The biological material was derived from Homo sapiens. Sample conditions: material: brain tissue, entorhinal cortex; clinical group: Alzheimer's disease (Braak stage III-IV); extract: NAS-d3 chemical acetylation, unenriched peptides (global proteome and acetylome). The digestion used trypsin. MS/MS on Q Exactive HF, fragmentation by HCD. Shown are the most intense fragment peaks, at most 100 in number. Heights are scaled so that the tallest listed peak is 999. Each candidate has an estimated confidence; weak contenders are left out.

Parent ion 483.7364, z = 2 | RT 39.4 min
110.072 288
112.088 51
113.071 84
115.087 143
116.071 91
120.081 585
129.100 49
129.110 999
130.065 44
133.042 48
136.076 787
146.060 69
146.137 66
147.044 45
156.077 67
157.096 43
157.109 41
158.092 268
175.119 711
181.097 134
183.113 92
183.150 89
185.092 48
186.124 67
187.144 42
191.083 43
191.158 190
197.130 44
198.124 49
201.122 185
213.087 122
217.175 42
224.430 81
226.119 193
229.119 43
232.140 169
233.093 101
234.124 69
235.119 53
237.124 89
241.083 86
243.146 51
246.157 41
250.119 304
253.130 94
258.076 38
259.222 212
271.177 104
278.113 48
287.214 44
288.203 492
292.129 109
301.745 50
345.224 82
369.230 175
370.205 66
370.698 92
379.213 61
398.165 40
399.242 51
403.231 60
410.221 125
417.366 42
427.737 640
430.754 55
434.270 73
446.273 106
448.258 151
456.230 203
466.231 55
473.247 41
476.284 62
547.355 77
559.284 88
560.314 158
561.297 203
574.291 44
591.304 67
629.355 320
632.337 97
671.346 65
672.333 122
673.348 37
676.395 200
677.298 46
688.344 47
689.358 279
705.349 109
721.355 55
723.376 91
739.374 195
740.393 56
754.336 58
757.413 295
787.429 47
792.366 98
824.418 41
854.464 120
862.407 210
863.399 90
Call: NYQDTIGR
ID confidence: almost certain
PTMs: none | Intensity explained: 24% | Bond coverage: 6 of 7 | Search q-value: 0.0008 | Species: Homo sapiens | Observed mass: 965.458 Da | Specificity: one end was not made by the enzyme
Peak labels:
112.088 imm R-NH3
136.076 imm Y
157.109 y1-H2O
158.092 y1-NH3
175.119 y1
232.140 y2
250.119 a2
278.113 b2
345.224 y3
446.273 y4
561.297 y5
671.346 y6-H2O
672.333 y6-NH3
689.358 y6